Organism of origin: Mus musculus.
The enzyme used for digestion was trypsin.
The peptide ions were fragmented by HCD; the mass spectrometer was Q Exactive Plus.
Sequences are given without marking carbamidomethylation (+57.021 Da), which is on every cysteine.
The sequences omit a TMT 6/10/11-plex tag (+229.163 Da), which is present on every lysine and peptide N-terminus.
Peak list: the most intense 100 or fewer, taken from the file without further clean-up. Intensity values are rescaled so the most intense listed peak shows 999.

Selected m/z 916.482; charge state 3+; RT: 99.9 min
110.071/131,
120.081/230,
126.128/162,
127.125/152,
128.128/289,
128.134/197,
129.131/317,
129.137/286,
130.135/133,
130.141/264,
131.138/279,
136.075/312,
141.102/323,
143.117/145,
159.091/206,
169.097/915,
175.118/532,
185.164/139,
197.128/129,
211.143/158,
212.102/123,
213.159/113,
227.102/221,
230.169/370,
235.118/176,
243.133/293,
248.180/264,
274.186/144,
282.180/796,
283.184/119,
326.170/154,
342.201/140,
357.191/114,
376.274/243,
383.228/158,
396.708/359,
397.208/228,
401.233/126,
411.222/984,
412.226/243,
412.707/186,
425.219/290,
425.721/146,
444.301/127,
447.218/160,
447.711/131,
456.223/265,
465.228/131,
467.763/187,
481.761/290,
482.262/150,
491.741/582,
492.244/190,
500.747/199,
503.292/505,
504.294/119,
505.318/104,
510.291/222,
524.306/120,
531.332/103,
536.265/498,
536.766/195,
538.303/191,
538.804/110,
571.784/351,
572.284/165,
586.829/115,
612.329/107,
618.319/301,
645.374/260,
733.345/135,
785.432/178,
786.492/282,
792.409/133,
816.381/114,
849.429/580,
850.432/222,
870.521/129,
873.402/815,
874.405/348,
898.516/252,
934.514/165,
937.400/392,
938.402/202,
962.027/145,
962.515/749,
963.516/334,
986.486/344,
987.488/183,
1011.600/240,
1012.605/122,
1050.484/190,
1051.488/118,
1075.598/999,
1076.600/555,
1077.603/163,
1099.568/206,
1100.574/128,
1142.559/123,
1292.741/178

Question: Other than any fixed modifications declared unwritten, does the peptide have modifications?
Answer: Yes: oxidation on M5 and oxidation on M17.

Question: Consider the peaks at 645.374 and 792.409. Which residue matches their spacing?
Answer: The gap comes to 147.035. The residue that fits is methionine (M) with oxidation, residue mass 147.035.

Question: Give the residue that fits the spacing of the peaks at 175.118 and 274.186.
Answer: A gap of 99.068 fits valine (V), residue mass 99.068.

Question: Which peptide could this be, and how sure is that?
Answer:
  TLSNM(ox)GILPALEVILGM(ox)DDTQVR, high, 99%

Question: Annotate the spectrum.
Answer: y1 = 175.118; y2 = 274.186; y4 = 503.292; y5 = 618.319; y6 = 733.345; y8 = 937.400; y9 = 1050.484; b2 = 444.301; b3 = 531.332; b4 = 645.374; b5 = 792.409; b6 = 849.429; b7 = 962.515; b8 = 1075.598; y7-CH4SO = 816.381; y8-CH4SO = 873.402; y9-CH4SO = 986.486; y10-CH4SO = 1099.568; b6-CH4SO = 785.432; b7-CH4SO = 898.516; b8-CH4SO = 1011.600; a7 = 934.514; internal LPA = 282.180; internal LEV = 342.201; internal PALE = 411.222; internal PALEV = 510.291; cleaved tag = 230.169; reporter = 126.128; reporter = 127.125; reporter = 128.128; reporter = 128.134; reporter = 129.131; reporter = 129.137; reporter = 130.135; reporter = 130.141; reporter = 131.138; internal LPA iso1 = 283.184; internal PALE iso1 = 412.226; y4 iso1 = 504.294; b6 iso1 = 850.432; y8-CH4SO iso1 = 874.405; y8 iso1 = 938.402; b7 iso1 = 963.516; y9-CH4SO iso1 = 987.488; b8-CH4SO iso1 = 1012.605; y9 iso1 = 1051.488; b8 iso1 = 1076.600; b8 iso2 = 1077.603; y10-CH4SO iso1 = 1100.574

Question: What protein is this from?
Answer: Serine/threonine-protein phosphatase 4 regulatory subunit 3A (Ppp4r3a, Q6P2K6), residues 356 to 378.

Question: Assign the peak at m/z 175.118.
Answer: The ion observed at m/z 175.118 is y1. It represents the last residue (R), charge 1+.

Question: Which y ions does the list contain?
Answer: y1, y2, y4, y5, y6, y8 and y9.

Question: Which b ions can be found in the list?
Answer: b2, b3, b4, b5, b6, b7 and b8.